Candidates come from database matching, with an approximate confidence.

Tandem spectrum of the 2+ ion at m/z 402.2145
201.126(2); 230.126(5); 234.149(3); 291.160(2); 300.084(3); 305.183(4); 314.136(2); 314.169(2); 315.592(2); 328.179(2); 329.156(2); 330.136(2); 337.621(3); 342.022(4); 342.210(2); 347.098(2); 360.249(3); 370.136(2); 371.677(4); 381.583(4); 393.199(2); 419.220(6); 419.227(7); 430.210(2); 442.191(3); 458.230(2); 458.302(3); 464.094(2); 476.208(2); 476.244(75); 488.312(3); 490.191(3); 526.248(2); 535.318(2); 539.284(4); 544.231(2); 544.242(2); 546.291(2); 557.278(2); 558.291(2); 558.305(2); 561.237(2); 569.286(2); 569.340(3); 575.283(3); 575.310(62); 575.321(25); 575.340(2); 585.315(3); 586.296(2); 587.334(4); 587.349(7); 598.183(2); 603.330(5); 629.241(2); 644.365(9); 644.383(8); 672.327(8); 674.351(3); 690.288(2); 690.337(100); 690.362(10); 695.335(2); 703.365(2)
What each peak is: y2+ 234.149 | y3+ 305.183 | y5+ 419.227 | y6+ 476.244 | y7+ 575.310 | y8+ 690.337 | y6-H2O+ 458.230 | y7-NH3+ 558.291 | y8-H2O+ 672.327 | a2+ 201.126
Likeliest peptide: LDVGGGASK (confident)
Formula: C33H58N10O13 | Calculated monoisotopic mass: 802.4185 Da | Intensity explained: 60% | Cleavages seen: 6 of 8 | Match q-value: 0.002 | Protein match: Succinate--CoA ligase [ADP-forming] subunit beta (sucC, Q9AB94) | Position in protein: 297-305 | Protein's organism: Caulobacter vibrioides | Precursor neutral mass: 802.414 Da | Peptide ends: one end was not made by the enzyme | Residues the ladder does not order: S8-K9

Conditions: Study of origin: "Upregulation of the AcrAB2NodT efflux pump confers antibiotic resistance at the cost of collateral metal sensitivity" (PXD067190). Taxonomy: Caulobacter vibrioides. Exponential cultures treated 1 h with 190 µM CuSO4, fixed in paraformaldehyde, lysed by cell disruption with SDS; FASP digestion; nanoElute C18 nano-LC on timsTOF Pro with PASEF acquisition. Sample details: material: whole cells (total protein fraction). Protein cleavage by trypsin. The mass spectrometer used for acquisition was timsTOF Pro.